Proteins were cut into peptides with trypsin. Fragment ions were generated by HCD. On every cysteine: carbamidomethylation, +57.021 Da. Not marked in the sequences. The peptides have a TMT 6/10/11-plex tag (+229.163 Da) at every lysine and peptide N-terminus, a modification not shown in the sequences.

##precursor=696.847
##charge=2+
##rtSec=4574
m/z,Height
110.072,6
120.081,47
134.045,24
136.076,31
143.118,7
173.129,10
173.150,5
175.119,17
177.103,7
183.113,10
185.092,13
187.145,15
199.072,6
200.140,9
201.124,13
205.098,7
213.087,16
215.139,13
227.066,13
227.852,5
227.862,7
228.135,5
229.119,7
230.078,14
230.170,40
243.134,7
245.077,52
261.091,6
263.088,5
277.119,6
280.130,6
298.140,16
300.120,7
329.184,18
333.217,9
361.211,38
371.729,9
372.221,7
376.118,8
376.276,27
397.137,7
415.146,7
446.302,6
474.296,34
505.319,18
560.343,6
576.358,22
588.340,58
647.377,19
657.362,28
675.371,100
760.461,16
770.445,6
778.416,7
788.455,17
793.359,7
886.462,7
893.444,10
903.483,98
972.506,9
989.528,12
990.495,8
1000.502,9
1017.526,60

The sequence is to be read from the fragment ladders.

With m/z 696.847 and charge 2+, the precursor has a neutral mass of 1391.679 Da.

Beginning at a proton (1.007), read the b ions from the N-terminus:
b1 361.211: +360.204 = M with the terminal +229.16
b2 474.296: +113.085 = L/I
b3 588.340: +114.044 = N
b4 675.371: +87.031 = S
b5 788.455: +113.084 = L/I
b6 903.483: +115.028 = D
b7 1017.526: +114.043 = N
Final b -> MH+ less water: 357.15 = a stretch of undetermined residues

Sequence with mass gaps: MLNSLDN(357.15 Da). Mass does not tell L from I, so L stands for either.

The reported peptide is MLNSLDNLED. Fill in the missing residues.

- LED: calculated 357.154, observed 357.15
Its calculated mass is 1391.681 Da, and the precursor gives 1391.679.

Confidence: high, 99%
Peak annotations: y1 at 134.045; internal SL-CO at 173.129; internal SL-H2O at 183.113; internal LN-CO at 200.140; internal SL at 201.124; internal LE-CO at 215.139; internal LN at 228.135; internal LD at 229.119; internal DN at 230.078; whole tag at 230.170; internal LE at 243.134; y2-H2O at 245.077; y2 at 263.088; a1 at 333.217; b1 at 361.211; a2 at 446.302; b2 at 474.296; a3 at 560.343; b3 at 588.340; a4 at 647.377; b4-H2O at 657.362; b4 at 675.371; a5 at 760.461; b5-H2O at 770.445; b5 at 788.455; b6-NH3 at 886.462; b6 at 903.483; a7 at 989.528; b7-NH3 at 1000.502; b7 at 1017.526